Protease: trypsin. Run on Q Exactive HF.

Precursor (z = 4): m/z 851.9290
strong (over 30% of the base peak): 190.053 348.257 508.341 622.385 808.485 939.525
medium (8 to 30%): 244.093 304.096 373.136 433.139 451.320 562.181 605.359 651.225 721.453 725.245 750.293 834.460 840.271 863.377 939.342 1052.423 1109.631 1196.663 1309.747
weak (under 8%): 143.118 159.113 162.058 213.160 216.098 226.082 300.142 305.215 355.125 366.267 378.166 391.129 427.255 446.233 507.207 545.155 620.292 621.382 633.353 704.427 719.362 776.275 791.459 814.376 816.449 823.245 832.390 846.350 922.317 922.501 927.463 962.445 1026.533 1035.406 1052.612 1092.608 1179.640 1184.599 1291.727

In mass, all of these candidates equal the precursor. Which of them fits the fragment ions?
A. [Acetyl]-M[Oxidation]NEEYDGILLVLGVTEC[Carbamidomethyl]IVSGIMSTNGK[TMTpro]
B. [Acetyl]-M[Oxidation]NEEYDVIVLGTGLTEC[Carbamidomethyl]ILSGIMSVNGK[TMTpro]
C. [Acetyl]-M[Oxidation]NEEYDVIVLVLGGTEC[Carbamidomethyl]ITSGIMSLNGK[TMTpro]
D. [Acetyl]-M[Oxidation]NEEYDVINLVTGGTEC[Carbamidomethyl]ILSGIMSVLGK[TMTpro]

[Acetyl]-M[Oxidation]NEEYDVIVLGTGLTEC[Carbamidomethyl]ILSGIMSVNGK[TMTpro] (B). Ion matches (b and y): 9 for A, 18 for B, 11 for C and 11 for D.

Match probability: 99%
Ions assigned: 622.385: y3, 190.053: b1, 508.341: y2, 808.485: y5, 939.525: y6, 562.181: b4, 373.136: internal-NEE, 1196.663: y9, 939.342: b7, 840.271: b6, 721.453: y4, 244.093: internal-NE, 433.139: b3, 1109.631: y8, 451.320: y1, 1309.747: y10, 605.359: y3-NH3, 304.096: b2, 725.245: b5, 1052.423: b8, 922.501: y6-NH3, 791.459: y5-NH3, 226.082: internal-NE-H2O, 545.155: b4-NH3, 823.245: b6-NH3, 1052.612: y7, 216.098: internal-GTG, 922.317: b7-NH3, 391.129: internal-TEC[Carbamidomethyl], 1179.640: y9-NH3, 162.058: a1, 213.160: internal-VI, 1092.608: y8-NH3, 1291.727: y10-H2O, 1035.406: b8-NH3, 305.215: intact tag, 507.207: internal-EYDV, 378.166: internal-YDV, 704.427: y4-NH3, 776.275: b6-CH4SO, 427.255: internal-DVIV, 355.125: internal-NEE-H2O